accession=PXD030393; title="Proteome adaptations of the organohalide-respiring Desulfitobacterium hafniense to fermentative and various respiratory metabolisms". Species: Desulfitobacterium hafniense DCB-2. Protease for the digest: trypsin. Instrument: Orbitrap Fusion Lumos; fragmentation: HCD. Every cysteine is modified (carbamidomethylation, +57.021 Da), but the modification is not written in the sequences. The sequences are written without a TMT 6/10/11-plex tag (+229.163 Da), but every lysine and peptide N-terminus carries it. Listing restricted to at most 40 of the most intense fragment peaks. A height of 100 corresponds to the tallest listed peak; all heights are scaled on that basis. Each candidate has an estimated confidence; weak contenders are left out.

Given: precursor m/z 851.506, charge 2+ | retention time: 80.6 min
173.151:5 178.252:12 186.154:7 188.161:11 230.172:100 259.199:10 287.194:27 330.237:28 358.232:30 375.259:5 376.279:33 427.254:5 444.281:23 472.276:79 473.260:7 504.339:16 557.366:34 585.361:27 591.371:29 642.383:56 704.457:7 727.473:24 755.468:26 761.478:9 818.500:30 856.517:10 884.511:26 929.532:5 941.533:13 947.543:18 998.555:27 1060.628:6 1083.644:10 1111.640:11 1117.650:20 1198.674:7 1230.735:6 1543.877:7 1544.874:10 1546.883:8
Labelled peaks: 230.17 -> whole tag, 472.28 -> b3, 642.38 -> b5, 557.37 -> a4, 376.28 -> y1, 818.50 -> y6, 358.23 -> b2, 591.37 -> y3, 330.24 -> a2, 585.36 -> b4, 998.56 -> b9, 287.19 -> b1, 884.51 -> b7, 755.47 -> b6, 727.47 -> a6, 444.28 -> a3, 1117.65 -> y9, 947.54 -> y7, 504.34 -> y2, 941.53 -> b8, 1111.64 -> b10, 1083.64 -> a10, 856.52 -> a7, 259.20 -> a1, 761.48 -> y5, 704.46 -> y4, 1198.67 -> b11, 1230.74 -> y10, 1060.63 -> y8, 929.53 -> y7-H2O
Matches:
1) GANLGLEGGLSQK [99%]
Mods: only the fixed ones
Theoretical neutral mass: 1700.9827 Da
Matched intensity: 91%
Backbone bonds with an ion: 12 of 12
Protein match: Propeptide PepSY amd peptidase M4 (Dhaf_1316, B8G254)
Residues: 355-367
Neutral mass: 1700.997 Da
Order not shown by the fragments: none